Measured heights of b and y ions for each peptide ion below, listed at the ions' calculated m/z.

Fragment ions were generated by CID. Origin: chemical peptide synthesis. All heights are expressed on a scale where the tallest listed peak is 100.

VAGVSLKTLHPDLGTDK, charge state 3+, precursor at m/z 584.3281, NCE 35
790.936|100.0 (y(15)++)
712.891|73.0 (y(13)++)
745.373|48.0 (y(7))
826.454|29.0 (y(16)++)
802.936|21.0 (b(16)++)
503.806|18.0 (b(10)++)
373.190|17.0 (y(7)++)
609.846|11.0 (b(12)++)
533.293|10.0 (y(5))
612.833|9.0 (y(11)++)
762.425|9.0 (y(14)++)
1006.604|8.0 (b(10))
441.719|7.0 (y(8)++)
228.134|5.0 (b(3))
548.785|5.0 (y(10)++)
669.375|5.0 (y(12)++)
869.545|5.0 (b(9))
327.203|4.0 (b(4))
882.432|4.0 (y(8))
648.320|3.0 (y(6))
171.113|2.0 (b(2))
420.209|2.0 (y(4))
655.414|2.0 (b(7))
694.898|2.0 (b(14)++)
1096.563|2.0 (y(10))
666.388|1.0 (b(13)++)
756.461|1.0 (b(8))
995.516|1.0 (y(9))

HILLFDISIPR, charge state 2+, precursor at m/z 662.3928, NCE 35
1073.635|100.0 (y(9))
847.467|29.0 (y(7))
960.551|28.0 (y(8))
251.150|21.0 (b(2))
526.811|20.0 (b(9)++)
585.372|19.0 (y(5))
739.414|15.0 (b(6))
700.399|12.0 (y(6))
477.318|11.0 (b(4))
624.387|9.0 (b(5))
1186.719|9.0 (y(10))
272.172|7.0 (y(2))
364.234|7.0 (b(3))
472.288|7.0 (y(4))
385.256|6.0 (y(3))
939.530|6.0 (b(8))
852.498|5.0 (b(7))
1052.614|5.0 (b(9))
593.863|2.0 (y(10)++)
470.269|1.0 (b(8)++)
480.779|1.0 (y(8)++)
575.337|1.0 (b(10)++)

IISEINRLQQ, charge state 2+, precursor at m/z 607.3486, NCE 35
1067.621|100.0 (b(9))
939.562|75.0 (b(8))
987.522|69.0 (y(8))
534.314|48.0 (b(9)++)
658.363|32.0 (y(5))
826.478|28.0 (b(7))
494.265|26.0 (y(8)++)
544.320|24.0 (y(4))
556.334|22.0 (b(5))
771.447|21.0 (y(6))
275.135|15.0 (y(2))
443.250|15.0 (b(4))
227.175|14.0 (b(2))
670.377|14.0 (b(6))
470.285|12.0 (b(8)++)
550.807|12.0 (y(9)++)
388.219|11.0 (y(3))
900.490|8.0 (y(7))
329.685|5.0 (y(5)++)
314.207|4.0 (b(3))
386.227|2.0 (y(6)++)
1100.606|2.0 (y(9))

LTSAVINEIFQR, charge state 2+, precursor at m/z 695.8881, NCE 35
919.500|100.0 (y(7))
806.416|73.0 (y(6))
450.246|65.0 (y(3))
563.330|35.0 (y(4))
1018.568|33.0 (y(8))
639.346|31.0 (y(11)++)
588.822|28.0 (y(10)++)
472.277|27.0 (b(5))
585.361|26.0 (b(6))
941.530|24.0 (b(9))
1089.605|17.0 (y(9))
828.446|14.0 (b(8))
1176.637|14.0 (y(10))
303.178|13.0 (y(2))
1216.657|13.0 (b(11))
1088.599|10.0 (b(10))
373.208|8.0 (b(4))
545.306|6.0 (y(9)++)
215.139|4.0 (b(2))
302.171|4.0 (b(3))
460.253|4.0 (y(7)++)
509.788|3.0 (y(8)++)
403.711|2.0 (y(6)++)
692.373|2.0 (y(5))

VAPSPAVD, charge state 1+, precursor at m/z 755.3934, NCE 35
585.288|100.0 (y(6))
622.356|38.0 (b(7))
401.203|28.0 (y(4))
452.250|12.0 (b(5))
523.287|5.0 (b(6))
268.166|2.0 (b(3))
656.325|2.0 (y(7))

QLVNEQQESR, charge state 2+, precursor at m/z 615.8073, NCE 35
890.396|100.0 (y(7))
647.311|64.3 (y(5))
519.252|50.0 (y(4))
989.465|50.0 (y(8))
445.702|42.8 (y(7)++)
495.236|42.8 (y(8)++)
262.151|35.7 (y(2))
391.194|35.7 (y(3))
776.353|35.7 (y(6))
584.304|28.6 (b(5))
324.159|21.4 (y(5)++)
341.218|21.4 (b(3))
242.150|14.3 (b(2))
969.464|7.1 (b(8))

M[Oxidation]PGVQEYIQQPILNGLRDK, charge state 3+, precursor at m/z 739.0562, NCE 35
986.037|100.0 (y(17)++)
907.992|99.0 (y(15)++)
1025.610|56.7 (y(9))
843.962|54.6 (y(14)++)
513.309|40.2 (y(9)++)
779.441|38.1 (y(13)++)
697.909|35.1 (y(12)++)
1034.563|32.0 (y(18)++)
641.367|25.8 (y(11)++)
934.434|24.7 (b(8))
1190.551|24.7 (b(10))
815.473|20.6 (y(7))
702.389|19.6 (y(6))
821.350|17.5 (b(7))
658.286|14.4 (b(6))
957.526|14.4 (y(16)++)
977.514|13.4 (b(17)++)
245.095|12.4 (b(2))
401.185|12.4 (b(4))
577.338|12.4 (y(10)++)
588.346|11.3 (y(5))
1062.492|10.3 (b(9))
1153.669|7.2 (y(10))
408.240|5.2 (y(7)++)
529.244|5.2 (b(5))
928.557|5.2 (y(8))
294.677|4.1 (y(5)++)
464.782|4.1 (y(8)++)
262.140|3.1 (y(2))
418.241|3.1 (y(3))
531.325|3.1 (y(4))
302.117|2.1 (b(3))
351.698|2.1 (y(6)++)
209.624|1.0 (y(3)++)

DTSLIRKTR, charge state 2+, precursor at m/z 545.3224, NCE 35
487.809|100.0 (y(8)++)
175.119|4.0 (y(1))
404.262|3.0 (y(3))
437.285|3.0 (y(7)++)
915.526|3.0 (b(8))
458.267|2.0 (b(8)++)
393.769|1.0 (y(6)++)
530.282|1.0 (b(5))
686.383|1.0 (b(6))
814.478|1.0 (b(7))

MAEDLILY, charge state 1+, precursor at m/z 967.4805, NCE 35
786.407|100.0 (b(7))
673.323|91.0 (b(6))
560.238|24.0 (b(5))
447.154|8.0 (b(4))
332.127|3.0 (b(3))
836.440|3.0 (y(7))
521.333|1.0 (y(4))

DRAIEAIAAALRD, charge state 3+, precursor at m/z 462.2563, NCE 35
626.362|100.0 (b(12)++)
420.732|58.0 (b(8)++)
474.267|56.0 (y(4))
545.304|51.0 (y(5))
403.230|44.0 (y(3))
491.769|35.0 (b(10)++)
616.341|33.0 (y(6))
385.214|29.0 (b(7)++)
308.674|24.0 (y(6)++)
769.420|18.0 (b(7))
328.672|13.0 (b(6)++)
656.336|13.0 (b(6))
456.257|12.0 (b(4))
548.311|12.0 (b(11)++)
273.156|11.0 (y(5)++)
290.146|10.0 (y(2))
840.457|7.0 (b(8))
365.216|4.0 (y(7)++)
585.299|4.0 (b(5))
400.735|3.0 (y(8)++)
134.045|2.0 (y(1))
237.637|2.0 (y(4)++)
521.798|2.0 (y(10)++)
228.632|1.0 (b(4)++)
729.425|1.0 (y(7))